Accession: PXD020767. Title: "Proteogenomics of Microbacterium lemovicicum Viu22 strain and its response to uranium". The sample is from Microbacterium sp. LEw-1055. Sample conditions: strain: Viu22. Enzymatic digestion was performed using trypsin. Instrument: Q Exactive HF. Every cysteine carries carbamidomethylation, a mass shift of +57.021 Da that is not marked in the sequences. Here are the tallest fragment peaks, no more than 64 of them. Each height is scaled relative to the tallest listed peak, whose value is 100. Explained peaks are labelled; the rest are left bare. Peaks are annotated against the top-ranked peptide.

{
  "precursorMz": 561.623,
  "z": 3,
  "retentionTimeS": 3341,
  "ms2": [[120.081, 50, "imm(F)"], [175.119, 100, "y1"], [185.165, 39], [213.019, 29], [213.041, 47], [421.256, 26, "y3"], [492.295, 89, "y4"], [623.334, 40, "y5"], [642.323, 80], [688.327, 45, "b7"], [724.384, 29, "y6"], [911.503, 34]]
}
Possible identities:
1. KGSGTQEVATTMAFVR	probable
Mods: none | Elemental formula: C71H119N21O24S | Calculated mass: 1681.8458 Da | Matched intensity: 62% | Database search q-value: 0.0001 | Precursor neutral mass: 1681.847 Da | Residues the ladder does not order: K1-E7, V8-T10, F14-V15